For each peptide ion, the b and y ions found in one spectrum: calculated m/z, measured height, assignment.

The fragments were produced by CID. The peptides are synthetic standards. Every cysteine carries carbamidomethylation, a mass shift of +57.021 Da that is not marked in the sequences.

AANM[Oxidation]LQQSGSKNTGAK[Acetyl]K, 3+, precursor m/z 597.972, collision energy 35
257.124(3) b3
317.218(2) y2
394.735(3) y7^2+
404.160(10) b4
438.251(2) y8^2+
445.277(10) y4
466.762(12) y9^2+
510.278(15) y10^2+
517.244(12) b5
546.325(7) y5
566.774(10) b11^2+
574.307(48) y11^2+
623.796(3) b12^2+
638.336(52) y12^2+
645.302(7) b6
660.367(8) y6
674.320(7) b13^2+
694.878(100) y13^2+
738.349(3) b15^2+
768.396(45) y14^2+
773.361(7) b7
823.402(3) b16^2+
825.417(83) y15^2+
860.393(3) b8
1004.447(2) b10

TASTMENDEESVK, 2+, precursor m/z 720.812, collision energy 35
246.181(2) y2
260.124(4) b3
333.213(12) y3
361.172(2) b4
462.256(11) y4
475.209(4) y8^2+
492.212(12) b5
540.729(16) y9^2+
591.298(29) y5
621.255(9) b6
634.769(91) y11^2+
670.288(5) y12^2+
706.325(18) y6
820.368(54) y7
850.325(5) b8
949.411(100) y8
979.367(4) b9
1080.451(50) y9
1108.410(7) b10
1181.499(27) y10
1195.442(2) b11
1268.531(39) y11
1294.510(9) b12

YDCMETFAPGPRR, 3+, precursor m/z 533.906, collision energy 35
279.098(10) b2
291.677(4) y5^2+
327.196(4) y6^2+
400.730(6) y7^2+
439.128(10) b3
451.254(22) y8^2+
515.775(24) y9^2+
570.169(1) b4
581.295(40) y10^2+
582.347(4) y5
653.384(3) y6
661.311(100) y11^2+
699.211(2) b5
718.824(36) y12^2+

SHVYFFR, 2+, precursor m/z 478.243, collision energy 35
175.119(3) y1
225.098(65) b2
322.187(3) y2
324.167(42) b3
434.727(20) y6^2+
469.256(24) y3
487.230(3) b4
632.319(72) y4
634.298(3) b5
731.388(100) y5
781.367(3) b6

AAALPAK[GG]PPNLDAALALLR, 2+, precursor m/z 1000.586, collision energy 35
472.324(1) y4
632.375(4) y12^2+
727.482(4) y7
737.430(28) b7
753.444(5) y13^2+
834.483(1) b8
837.489(64) y15^2+
842.509(1) y8
894.031(7) y16^2+
955.594(1) y9
1158.663(2) b11
1166.689(3) y11
1263.742(100) y12
1273.690(2) b12
1505.880(3) y13
1673.970(9) y15

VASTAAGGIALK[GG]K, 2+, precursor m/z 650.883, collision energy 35
258.145(2) b3
359.193(2) b4
389.251(25) y2
430.230(12) b5
436.272(1) y8^2+
471.790(3) y9^2+
501.267(11) b6
502.335(27) y3
522.314(20) y10^2+
558.288(5) b7
565.830(66) y11^2+
573.372(50) y4
601.349(9) y12^2+
615.310(4) b8
686.456(13) y5
728.394(9) b9
743.477(37) y6
799.431(7) b10
800.499(100) y7
871.536(83) y8
912.515(6) b11
942.573(23) y9
1043.621(6) y10
1130.653(6) y11
1154.653(27) b12

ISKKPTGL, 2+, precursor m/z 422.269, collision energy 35
189.123(5) y2
201.123(13) b2
290.171(1) y3
322.211(21) y6^2+
328.211(2) b6^2+
329.218(3) b3
356.721(10) b7^2+
365.727(100) y7^2+
387.224(16) y4
457.313(3) b4
515.319(25) y5
643.414(46) y6
655.414(3) b6
712.435(9) b7
730.446(44) y7

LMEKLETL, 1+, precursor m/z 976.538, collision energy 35
362.192(5) y3
374.174(3) b3
475.276(29) y4
502.269(6) b4
603.371(1) y5
615.353(10) b5
732.414(10) y6
845.444(100) b7
863.454(8) y7